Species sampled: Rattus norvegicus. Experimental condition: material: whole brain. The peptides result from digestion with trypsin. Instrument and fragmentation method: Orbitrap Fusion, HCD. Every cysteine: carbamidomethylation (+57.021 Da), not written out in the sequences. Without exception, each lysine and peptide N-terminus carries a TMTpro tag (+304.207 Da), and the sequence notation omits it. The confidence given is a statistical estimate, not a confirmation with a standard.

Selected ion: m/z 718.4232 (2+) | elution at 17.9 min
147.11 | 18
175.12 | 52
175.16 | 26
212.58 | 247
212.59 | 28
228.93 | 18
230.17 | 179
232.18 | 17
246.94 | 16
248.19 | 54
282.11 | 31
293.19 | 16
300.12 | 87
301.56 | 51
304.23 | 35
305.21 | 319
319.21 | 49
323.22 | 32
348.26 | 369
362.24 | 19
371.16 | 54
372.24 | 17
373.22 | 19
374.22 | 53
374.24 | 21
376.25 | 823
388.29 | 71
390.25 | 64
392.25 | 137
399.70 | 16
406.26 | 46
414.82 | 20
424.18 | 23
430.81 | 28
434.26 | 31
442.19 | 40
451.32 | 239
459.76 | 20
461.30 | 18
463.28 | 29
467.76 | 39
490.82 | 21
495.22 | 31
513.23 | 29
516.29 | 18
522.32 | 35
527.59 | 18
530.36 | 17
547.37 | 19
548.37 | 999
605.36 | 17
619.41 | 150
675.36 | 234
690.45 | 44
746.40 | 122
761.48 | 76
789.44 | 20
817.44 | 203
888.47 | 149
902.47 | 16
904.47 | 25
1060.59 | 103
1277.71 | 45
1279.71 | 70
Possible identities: {"APSDAAAPK": "99%"}
Elemental formula: C51[13C]14H108N12[15N]4O19
Calculated monoisotopic mass: 1434.8328 Da
Explained intensity: 69%
Bond coverage: 6 of 8
Taxon: Rattus norvegicus
Assigned peaks:
mz,ion
282.11,internal PSD-H2O
300.12,internal PSD
305.21,cleaved tag
348.26,a1
371.16,internal PSDA
376.25,b1
442.19,internal PSDAA
451.32,y1
513.23,internal PSDAAA
530.36,y2-H2O
548.37,y2
619.41,y3
675.36,b4
690.45,y4
746.40,b5
761.48,y5
789.44,a6
817.44,b6
888.47,b7
1060.59,y8